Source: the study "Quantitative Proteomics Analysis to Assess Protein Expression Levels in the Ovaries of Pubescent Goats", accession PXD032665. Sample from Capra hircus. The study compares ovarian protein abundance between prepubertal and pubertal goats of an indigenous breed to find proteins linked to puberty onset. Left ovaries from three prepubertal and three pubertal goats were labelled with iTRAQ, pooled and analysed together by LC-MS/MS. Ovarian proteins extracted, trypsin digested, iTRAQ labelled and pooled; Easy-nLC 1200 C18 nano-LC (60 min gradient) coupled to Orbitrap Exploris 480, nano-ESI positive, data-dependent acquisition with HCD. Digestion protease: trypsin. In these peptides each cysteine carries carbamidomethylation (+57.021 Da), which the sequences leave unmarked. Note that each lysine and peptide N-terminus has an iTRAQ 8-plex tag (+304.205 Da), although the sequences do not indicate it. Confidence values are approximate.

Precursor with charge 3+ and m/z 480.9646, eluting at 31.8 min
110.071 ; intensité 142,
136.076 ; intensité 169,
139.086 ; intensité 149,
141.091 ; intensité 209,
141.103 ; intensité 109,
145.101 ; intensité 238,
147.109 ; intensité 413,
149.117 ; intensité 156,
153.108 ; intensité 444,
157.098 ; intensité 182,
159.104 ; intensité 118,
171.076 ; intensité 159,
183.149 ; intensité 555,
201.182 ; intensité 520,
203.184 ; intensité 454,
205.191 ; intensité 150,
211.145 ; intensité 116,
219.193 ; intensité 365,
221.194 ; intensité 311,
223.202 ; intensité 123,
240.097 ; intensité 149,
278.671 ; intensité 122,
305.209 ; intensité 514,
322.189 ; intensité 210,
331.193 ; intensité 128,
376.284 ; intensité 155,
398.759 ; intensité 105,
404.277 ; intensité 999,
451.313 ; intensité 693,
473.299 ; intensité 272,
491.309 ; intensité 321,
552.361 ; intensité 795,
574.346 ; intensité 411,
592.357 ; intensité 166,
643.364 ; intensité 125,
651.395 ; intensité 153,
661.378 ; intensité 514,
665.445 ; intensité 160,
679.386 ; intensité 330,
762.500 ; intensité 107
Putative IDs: {"VSTSPLTK": "confident"}
Mods: only the fixed ones; Chemical formula: C50[13C]14H113N15[15N]2O19; Theoretical neutral mass: 1439.8809 Da; Share of listed intensity explained: 49%; Cleavages seen: 7 of 7; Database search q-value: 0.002; Precursor neutral mass: 1439.872 Da; Order not fixed by the main ion series: none
Interpreted peaks: b1 at 404.277 | y2 at 552.361 | y1 at 451.313 | b4-H2O at 661.378 | whole tag at 305.209 | b3-H2O at 574.346 | b4 at 679.386 | b2 at 491.309 | b2-H2O at 473.299 | b3 at 592.357 | y3 at 665.445 | a1 at 376.284 | a4 at 651.395 | y4 at 762.500